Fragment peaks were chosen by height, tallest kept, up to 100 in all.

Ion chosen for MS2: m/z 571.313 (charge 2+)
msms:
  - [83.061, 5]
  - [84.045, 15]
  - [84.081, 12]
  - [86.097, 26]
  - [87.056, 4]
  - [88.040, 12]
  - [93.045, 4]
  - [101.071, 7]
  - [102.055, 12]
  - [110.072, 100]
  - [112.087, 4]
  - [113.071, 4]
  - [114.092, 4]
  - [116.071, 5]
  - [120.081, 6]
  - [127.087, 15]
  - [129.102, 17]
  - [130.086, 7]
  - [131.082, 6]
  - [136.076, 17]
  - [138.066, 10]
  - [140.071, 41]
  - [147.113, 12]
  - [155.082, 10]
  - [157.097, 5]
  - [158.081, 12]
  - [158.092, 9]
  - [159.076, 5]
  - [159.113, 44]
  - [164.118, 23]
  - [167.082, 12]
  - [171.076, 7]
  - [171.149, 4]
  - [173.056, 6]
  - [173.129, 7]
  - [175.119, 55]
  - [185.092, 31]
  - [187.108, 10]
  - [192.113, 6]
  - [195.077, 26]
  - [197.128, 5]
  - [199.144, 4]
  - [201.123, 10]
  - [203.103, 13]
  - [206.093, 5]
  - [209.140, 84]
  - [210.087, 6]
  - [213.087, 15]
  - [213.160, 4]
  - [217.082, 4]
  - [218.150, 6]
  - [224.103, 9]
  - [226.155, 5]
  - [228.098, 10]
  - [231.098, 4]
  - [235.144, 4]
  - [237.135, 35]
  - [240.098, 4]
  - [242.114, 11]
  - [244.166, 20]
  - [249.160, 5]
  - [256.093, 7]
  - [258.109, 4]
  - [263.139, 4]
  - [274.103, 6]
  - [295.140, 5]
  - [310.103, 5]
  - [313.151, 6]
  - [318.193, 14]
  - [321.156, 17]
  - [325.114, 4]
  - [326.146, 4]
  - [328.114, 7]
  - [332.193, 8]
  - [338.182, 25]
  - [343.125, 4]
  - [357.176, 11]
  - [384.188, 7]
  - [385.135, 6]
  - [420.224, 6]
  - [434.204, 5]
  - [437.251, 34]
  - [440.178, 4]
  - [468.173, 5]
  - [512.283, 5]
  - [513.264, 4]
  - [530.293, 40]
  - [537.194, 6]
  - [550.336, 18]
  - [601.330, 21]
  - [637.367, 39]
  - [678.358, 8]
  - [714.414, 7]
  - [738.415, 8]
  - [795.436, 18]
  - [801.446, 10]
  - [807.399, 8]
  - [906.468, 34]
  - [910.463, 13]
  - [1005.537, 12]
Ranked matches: {"SVGPSLAPTNAK": 0.50, "SVGPSIAPTNAK": 0.50}
Marked peaks for the leading candidate:
| m/z | ion |
|---|---|
| 147.113 | y_1 +K |
| 218.150 | y_2 +A |
| 332.193 | y_3 +N |
| 530.293 | y_5 +PT |
| 601.330 | y_6 +A |
| 714.414 | y_7 +L |
| 801.446 | y_8 +S |
| 187.108 | b_2 +SV |
| 129.102 | y_1-H2O |
| 130.086 | y_1-NH3 |
| 201.123 | y_2-NH3 |
| 512.283 | y_5-H2O |
| 513.264 | y_5-NH3 |
| 906.468 | b_10-H2O |
| 159.113 | a_2 |
| 84.081 | immonium K-NH3 |
| 86.097 | immonium L/I |
| 87.056 | immonium N |
Apparently also in the isolation window: ETDGTSIVYR (2+, m/z 570.78): y_1 175.119, b_2 231.098, y_2 338.182, y_3 437.251, y_4 550.336, y_5 637.367, y_6 738.415, y_7 795.436, y_8 910.463

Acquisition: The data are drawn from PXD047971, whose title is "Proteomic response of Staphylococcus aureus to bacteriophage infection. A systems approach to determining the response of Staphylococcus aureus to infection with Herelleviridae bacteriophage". The sample analysed here came from Staphylococcus aureus. Sample details: strain: SA191REV (sequence type 239); material: cells; medium: LB. The peptides result from digestion with trypsin. Tandem mass spectra were obtained on Q Exactive HF.